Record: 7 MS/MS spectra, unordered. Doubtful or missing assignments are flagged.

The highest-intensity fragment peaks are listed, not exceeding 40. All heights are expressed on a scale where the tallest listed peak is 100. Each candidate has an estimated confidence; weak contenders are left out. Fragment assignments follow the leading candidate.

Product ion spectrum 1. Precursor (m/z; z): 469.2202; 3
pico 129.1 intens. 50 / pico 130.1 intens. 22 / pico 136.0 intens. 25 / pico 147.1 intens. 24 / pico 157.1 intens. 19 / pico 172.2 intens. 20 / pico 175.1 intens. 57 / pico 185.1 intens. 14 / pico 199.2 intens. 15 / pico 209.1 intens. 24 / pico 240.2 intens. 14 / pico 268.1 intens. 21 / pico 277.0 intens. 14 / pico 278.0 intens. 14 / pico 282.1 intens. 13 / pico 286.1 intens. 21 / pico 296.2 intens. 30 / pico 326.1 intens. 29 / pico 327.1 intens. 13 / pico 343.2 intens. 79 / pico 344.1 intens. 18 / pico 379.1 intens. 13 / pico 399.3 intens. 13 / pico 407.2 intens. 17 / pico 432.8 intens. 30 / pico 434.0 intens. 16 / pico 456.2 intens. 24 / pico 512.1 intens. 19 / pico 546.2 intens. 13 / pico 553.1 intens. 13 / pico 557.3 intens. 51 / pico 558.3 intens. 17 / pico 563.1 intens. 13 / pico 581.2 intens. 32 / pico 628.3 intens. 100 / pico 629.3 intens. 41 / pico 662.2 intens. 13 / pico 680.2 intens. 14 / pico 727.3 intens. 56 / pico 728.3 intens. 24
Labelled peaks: {"y1-H2O or b2-H3PO4": 157.1, "y3++": 172.2, "y1": 175.1, "b3-H3PO4": 286.1, "y3-NH3": 326.1, "y3": 343.2, "y8++": 432.8, "y4": 456.2, "y5": 557.3, "y5 M+1": 558.3, "b11++ or b6-H3PO4": 581.2, "y6": 628.3, "y6 M+1": 629.3, "b7-H3PO4": 680.2, "y7": 727.3, "y7 M+1": 728.3}
Shortlist:
1. SS(ph)ESAHVATLPAR - tentative
2. S(ph)SESAHVATLPAR - tentative
3. SSES(ph)AHVATLPAR - doubtful
The fragments leave the site open.

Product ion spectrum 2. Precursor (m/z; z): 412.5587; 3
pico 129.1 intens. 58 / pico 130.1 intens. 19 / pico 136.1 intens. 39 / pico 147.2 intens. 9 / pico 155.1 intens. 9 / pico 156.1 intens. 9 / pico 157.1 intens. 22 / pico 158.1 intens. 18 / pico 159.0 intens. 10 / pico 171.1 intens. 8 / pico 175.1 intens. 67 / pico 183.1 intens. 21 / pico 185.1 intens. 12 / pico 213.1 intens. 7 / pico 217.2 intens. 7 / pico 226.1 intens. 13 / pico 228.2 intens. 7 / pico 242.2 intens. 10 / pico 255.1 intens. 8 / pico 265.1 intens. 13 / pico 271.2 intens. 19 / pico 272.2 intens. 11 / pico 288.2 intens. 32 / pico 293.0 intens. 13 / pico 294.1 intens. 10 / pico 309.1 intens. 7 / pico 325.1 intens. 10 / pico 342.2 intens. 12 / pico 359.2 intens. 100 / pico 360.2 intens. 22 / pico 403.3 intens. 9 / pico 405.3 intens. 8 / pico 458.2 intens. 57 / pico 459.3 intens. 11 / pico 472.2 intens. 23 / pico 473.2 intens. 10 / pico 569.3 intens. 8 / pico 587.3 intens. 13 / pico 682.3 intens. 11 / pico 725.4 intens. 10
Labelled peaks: {"a1": 129.1, "y1-H2O": 157.1, "y1": 175.1, "y2-NH3 or y5-H3PO4++": 271.2, "y2": 288.2, "y3-NH3": 342.2, "y3": 359.2, "y3 M+1": 360.2, "y4": 458.2, "y4 M+1": 459.3}
Shortlist:
1. RSQPKT(ph)VALR - leaning
2. RS(ph)QPKTVALR - doubtful
The fragments leave the site open.

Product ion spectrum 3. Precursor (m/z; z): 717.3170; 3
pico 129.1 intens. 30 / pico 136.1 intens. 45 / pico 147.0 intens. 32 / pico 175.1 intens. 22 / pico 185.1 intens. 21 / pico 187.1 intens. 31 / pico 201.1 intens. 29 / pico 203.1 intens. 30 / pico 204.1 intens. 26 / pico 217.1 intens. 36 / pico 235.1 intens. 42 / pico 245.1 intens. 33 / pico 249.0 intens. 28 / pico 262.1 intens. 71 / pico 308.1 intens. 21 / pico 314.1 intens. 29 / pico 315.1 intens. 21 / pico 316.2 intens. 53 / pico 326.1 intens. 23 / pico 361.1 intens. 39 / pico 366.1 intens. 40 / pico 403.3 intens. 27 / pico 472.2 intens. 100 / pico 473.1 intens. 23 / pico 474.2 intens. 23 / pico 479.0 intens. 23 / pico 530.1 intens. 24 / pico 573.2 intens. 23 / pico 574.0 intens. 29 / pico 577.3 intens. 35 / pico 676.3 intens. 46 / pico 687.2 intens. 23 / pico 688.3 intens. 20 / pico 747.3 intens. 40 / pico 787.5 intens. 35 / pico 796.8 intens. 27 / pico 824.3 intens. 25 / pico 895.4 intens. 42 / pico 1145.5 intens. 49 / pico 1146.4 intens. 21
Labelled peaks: {"y1-H2O": 129.1, "imm. Y": 136.1, "y1": 147.0, "a2": 175.1, "b2-H2O": 185.1, "b2": 203.1, "b3": 316.2, "y4": 403.3, "y5": 474.2, "y10++": 530.1, "y8": 824.3, "y9": 895.4}
Shortlist:
1. SDIYVCMIS(ph)YAHNVAAQGK - leaning
2. SDIY(ph)VCMISYAHNVAAQGK - doubtful
The fragments leave the site open.

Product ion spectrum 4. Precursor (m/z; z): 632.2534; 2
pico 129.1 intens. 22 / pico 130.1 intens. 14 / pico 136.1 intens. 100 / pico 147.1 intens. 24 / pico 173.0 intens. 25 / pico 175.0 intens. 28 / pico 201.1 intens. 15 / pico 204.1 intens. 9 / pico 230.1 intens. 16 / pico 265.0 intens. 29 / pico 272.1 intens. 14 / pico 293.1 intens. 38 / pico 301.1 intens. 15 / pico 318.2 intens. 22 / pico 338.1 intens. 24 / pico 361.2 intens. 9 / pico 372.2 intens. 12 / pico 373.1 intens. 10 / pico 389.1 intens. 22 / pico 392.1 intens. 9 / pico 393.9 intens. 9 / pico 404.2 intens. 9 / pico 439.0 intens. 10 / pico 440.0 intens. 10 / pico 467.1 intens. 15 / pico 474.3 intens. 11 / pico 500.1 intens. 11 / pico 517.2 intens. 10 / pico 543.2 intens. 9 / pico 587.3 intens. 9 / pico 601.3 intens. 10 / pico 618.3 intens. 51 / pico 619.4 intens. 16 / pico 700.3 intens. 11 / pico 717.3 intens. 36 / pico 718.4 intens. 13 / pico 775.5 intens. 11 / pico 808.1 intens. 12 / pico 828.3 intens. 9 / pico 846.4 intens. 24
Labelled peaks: {"y1-H2O": 129.1, "y1": 147.1, "b2": 175.0, "y2": 204.1, "y3-NH3": 301.1, "y3": 318.2, "y4-NH3": 372.2, "y4": 389.1, "y5": 517.2, "y6": 618.3, "y6 M+1": 619.4, "y7-NH3": 700.3, "y7": 717.3, "y7 M+1": 718.4, "y8": 846.4}
Shortlist:
1. CAY(ph)EVTQANGK - fairly confident
PTMs: phosphorylation on Y3
Calculated mass: 1262.5003 Da
Precursor mass error: -6.3 ppm
Explained intensity: 42%
Order not fixed by the main ion series: C1-A2

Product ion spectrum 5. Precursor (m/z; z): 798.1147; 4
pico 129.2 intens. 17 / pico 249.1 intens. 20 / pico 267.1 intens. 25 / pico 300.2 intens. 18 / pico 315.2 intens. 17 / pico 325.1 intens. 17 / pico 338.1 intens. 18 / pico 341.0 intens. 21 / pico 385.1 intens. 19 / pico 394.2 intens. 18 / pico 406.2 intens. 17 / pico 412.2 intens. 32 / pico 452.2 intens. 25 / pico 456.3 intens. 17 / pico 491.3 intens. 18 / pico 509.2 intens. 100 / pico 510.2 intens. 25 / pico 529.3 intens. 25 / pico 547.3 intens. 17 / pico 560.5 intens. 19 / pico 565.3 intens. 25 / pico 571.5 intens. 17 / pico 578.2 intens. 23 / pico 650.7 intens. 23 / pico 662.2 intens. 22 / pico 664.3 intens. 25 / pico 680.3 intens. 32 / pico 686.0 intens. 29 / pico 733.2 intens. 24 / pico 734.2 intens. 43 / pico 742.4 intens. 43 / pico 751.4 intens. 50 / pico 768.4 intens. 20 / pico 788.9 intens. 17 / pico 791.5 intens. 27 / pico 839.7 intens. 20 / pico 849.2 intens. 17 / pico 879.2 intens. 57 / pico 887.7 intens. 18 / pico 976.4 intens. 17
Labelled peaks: {"y1-H2O": 129.2, "b2-H2O": 249.1, "b2": 267.1, "y3": 315.2, "b3": 338.1, "y4-H2O": 394.2, "y4": 412.2, "b4": 452.2, "y5-H2O": 491.3, "y5": 509.2, "y5 M+1": 510.2, "y9++": 529.3, "b5-H2O": 547.3, "b5": 565.3, "b6": 680.3, "b7-H2O": 733.2, "b7-NH3": 734.2, "y21+++": 742.4, "b7": 751.4, "y15-H3PO4++": 791.5, "b8": 879.2, "y18++": 976.4}
Shortlist:
1. EHANIDAQSGSQASNPSATVS(ph)PRKS(ph)PPPAK - tentative
2. EHANIDAQSGSQASNPSAT(ph)VSPRKS(ph)PPPAK - doubtful
3. EHANIDAQSGSQASNPS(ph)ATVSPRKS(ph)PPPAK - doubtful
4. EHANIDAQSGSQAS(ph)NPSATVSPRKS(ph)PPPAK - doubtful
The fragments leave the site open.

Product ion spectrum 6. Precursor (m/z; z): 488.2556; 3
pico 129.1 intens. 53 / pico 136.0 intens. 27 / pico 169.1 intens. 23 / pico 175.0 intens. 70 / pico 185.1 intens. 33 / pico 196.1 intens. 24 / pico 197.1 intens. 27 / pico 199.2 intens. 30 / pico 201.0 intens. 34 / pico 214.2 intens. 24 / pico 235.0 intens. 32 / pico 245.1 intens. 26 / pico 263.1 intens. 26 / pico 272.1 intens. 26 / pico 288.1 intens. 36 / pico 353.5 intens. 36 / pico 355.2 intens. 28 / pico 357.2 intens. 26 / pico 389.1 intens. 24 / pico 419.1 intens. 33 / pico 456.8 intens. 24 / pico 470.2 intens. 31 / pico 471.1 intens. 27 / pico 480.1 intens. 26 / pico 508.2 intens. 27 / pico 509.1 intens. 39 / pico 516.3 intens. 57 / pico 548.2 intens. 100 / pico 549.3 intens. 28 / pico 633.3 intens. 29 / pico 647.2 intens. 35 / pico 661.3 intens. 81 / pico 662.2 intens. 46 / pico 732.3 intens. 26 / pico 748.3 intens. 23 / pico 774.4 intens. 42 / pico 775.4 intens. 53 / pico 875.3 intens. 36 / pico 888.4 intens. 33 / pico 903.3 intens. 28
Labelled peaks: {"y1": 175.0, "a2": 185.1, "y3++": 201.0, "y2": 288.1, "y4": 548.2, "y4 M+1": 549.3, "y5": 661.3, "y5 M+1": 662.2, "y6": 775.4}
Shortlist:
1. PDS(ph)PIPNLFLIR via the M+1 peak - confident
PTMs: phosphorylation on S3
Calculated mass: 1460.7429 Da
Explained intensity: 34%
Order not fixed by the main ion series: P1-P6

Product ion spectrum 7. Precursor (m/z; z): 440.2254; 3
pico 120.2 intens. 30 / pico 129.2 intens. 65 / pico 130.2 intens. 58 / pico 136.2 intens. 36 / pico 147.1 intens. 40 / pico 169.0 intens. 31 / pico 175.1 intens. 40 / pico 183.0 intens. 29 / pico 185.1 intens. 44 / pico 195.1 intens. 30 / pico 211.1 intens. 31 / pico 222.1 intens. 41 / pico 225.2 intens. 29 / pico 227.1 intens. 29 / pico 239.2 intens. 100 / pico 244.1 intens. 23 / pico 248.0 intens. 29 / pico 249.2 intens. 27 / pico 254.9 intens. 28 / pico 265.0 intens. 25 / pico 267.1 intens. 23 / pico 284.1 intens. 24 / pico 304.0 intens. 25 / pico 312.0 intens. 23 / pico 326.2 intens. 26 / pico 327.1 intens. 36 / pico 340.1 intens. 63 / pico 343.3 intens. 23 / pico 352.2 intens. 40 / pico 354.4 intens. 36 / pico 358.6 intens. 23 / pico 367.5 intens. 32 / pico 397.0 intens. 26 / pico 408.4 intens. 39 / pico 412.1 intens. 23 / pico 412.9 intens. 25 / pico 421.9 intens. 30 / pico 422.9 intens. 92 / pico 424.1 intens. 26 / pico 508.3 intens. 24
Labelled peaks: -
Shortlist: no confident match

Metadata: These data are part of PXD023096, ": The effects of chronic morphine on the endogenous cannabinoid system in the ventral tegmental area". The sample derives from Rattus norvegicus. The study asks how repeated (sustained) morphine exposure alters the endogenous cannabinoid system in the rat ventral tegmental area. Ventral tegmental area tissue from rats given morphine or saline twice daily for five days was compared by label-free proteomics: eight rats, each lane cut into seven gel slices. Mass spectrometer: Orbitrap Fusion Lumos. The fragment scans are low resolution (about ±0.5 m/z).